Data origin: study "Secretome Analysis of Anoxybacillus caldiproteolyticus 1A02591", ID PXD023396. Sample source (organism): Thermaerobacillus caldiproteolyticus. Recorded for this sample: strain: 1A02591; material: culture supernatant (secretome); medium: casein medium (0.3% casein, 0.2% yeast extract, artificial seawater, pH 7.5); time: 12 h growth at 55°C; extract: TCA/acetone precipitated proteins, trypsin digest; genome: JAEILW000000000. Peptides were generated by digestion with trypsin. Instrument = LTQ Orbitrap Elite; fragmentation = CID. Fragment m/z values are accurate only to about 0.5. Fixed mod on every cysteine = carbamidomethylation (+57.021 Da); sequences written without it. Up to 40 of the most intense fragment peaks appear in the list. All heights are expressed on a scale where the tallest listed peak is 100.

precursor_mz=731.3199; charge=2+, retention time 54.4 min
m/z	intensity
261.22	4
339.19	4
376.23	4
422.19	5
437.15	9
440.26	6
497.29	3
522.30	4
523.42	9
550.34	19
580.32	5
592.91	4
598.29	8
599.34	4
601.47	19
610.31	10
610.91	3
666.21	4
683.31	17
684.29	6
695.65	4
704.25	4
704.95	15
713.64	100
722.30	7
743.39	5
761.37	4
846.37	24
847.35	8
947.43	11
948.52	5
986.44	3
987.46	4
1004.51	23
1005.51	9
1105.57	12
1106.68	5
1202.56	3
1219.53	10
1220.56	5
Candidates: {"EINTGTYCFDNK": 0.99}
Modifications: only the fixed ones | Calculated monoisotopic mass: 1460.6242 Da | Bond coverage: 9 of 11 | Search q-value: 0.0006 | Protein match: Bifunctional protein GlmU (glmU, A0A7V9ZA05) | Position in protein: 168-179 | Organism: Thermaerobacillus caldiproteolyticus | Order not fixed by the main ion series: E1-I2, N11-K12
Assigned peaks:
261.22 → y2
339.19 → b3-H2O
376.23 → y3
440.26 → b4-H2O
497.29 → b5-H2O
523.42 → y4
598.29 → b6-H2O
601.47 → y10-H2O++
610.31 → y10++
666.21 → y5-NH3
683.31 → y5
684.29 → y5 M+1
722.30 → parent-H2O++
761.37 → b7-H2O
846.37 → y6
847.35 → y6 M+1
947.43 → y7
948.52 → y7 M+1
986.44 → y8-H2O
987.46 → y8-NH3
1004.51 → y8
1005.51 → y8 M+1
1105.57 → y9
1106.68 → y9 M+1
1202.56 → y10-NH3
1219.53 → y10
1220.56 → y10 M+1